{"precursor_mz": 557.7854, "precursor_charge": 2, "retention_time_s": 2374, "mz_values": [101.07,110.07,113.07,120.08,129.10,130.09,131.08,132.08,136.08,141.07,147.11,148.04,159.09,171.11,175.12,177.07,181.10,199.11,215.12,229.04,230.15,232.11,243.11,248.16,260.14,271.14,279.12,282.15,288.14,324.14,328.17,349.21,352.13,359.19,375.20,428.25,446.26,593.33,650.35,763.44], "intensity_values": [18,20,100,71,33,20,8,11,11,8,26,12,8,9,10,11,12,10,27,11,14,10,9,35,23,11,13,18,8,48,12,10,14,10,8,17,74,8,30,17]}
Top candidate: (+57.02)-M(+15.99)FLGFPTTK - 70%
Neutral mass: 1113.556 Da
Fragment ions:
* 120.08 = imm F
* 129.10 = y1-H2O
* 130.09 = y1-NH3
* 147.11 = y1
* 171.11 = int LG
* 177.07 = a1
* 181.10 = int PT-H2O
* 199.11 = int PT
* 215.12 = y4-NH3++
* 230.15 = y2-H2O
* 248.16 = y2
* 288.14 = b2-CH4SO
* 324.14 = a2
* 349.21 = y3
* 352.13 = b2
* 428.25 = y4-H2O
* 446.26 = y4
* 593.33 = y5
* 650.35 = y6
* 763.44 = y7

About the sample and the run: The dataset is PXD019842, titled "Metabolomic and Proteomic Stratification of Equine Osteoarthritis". This one is from Equus caballus. Sample details: material: synovial fluid; extract: native (no depletion). Cleavage enzyme: trypsin. Spectra were acquired on Q Exactive.